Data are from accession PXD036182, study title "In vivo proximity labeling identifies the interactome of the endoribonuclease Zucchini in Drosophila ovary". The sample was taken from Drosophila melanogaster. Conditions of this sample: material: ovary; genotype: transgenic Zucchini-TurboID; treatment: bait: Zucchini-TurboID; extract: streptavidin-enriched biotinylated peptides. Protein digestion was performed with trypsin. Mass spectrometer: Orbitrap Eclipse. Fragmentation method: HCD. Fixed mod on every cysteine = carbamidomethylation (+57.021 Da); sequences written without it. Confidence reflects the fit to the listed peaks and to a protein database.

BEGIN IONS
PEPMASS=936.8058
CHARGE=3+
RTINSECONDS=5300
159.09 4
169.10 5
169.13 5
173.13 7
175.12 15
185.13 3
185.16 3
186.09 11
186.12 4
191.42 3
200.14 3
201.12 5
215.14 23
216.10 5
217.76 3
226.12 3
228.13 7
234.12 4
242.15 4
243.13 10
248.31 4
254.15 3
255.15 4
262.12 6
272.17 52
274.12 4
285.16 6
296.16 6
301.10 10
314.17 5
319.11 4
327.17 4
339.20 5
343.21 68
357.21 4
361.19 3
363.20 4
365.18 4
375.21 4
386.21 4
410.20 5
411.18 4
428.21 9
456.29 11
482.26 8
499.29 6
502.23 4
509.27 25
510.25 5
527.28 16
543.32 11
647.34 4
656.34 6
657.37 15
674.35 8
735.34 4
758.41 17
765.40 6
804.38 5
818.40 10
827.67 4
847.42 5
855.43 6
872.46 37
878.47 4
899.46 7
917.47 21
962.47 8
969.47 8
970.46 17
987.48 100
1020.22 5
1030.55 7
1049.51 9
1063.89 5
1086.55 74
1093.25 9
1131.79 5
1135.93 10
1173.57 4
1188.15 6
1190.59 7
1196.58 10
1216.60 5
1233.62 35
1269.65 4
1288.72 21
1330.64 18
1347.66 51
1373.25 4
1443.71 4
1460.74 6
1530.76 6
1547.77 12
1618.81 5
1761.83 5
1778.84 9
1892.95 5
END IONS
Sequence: ELANVFSGVLCASLNFVDNTNSIAPR, probability 0.99
Modifications: only the fixed ones; Formula: C122H194N34O40S; Precursor error: +1.5 ppm; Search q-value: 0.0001; Organism: Drosophila melanogaster; Neutral mass: 2807.396 Da; Order not shown by the fragments: E1-L2, S7-G8
Identified fragments: 987.48 y9+, 1086.55 y10+, 343.21 y3+, 272.17 y2+, 1347.66 y12+, 872.46 y8+, 1233.62 y11+, 509.27 b5-H2O+, 215.14 a2+, 917.47 b9+, 1330.64 b13-H2O+, 758.41 y7+, 970.46 y9-NH3+, 527.28 b5+, 175.12 y1+, 657.37 y6+, 1547.77 y14+, 186.09 int. AN, 543.32 y5+, 456.29 y4+, 301.10 int. CAS-H2O, 243.13 b2+, 818.40 b8+, 1778.84 y16+, 428.21 b4+, 674.35 b6+, 969.47 y9-H2O+, 899.46 b9-H2O+, 228.13 int. LN, 1030.55 b10+, 1190.59 b11+, 173.13 int. SL-CO, 1460.74 y13+, 296.16 b3-H2O+, 285.16 int. ANV, 499.29 a5+, 262.12 int. NF, 1530.76 y14-NH3+, 656.34 b6-H2O+, 855.43 y8-NH3+, 216.10 int. NT, 1618.81 y15+, 314.17 b3+, 1761.83 y16-NH3+, 1216.60 y11-NH3+, 201.12 int. SL, 169.10 int. AP, 410.20 b4-H2O+, 510.25 b5-NH3+, 319.11 int. CAS, 1443.71 b14-H2O+, 1173.57 b11-NH3+, 357.21 int. SGVL, 411.18 b4-NH3+, 274.12 int. LC, 255.15 y2-NH3+, 234.12 int. NF-CO, 185.13 int. LA, 361.19 int. NVF, 200.14 int. LN-CO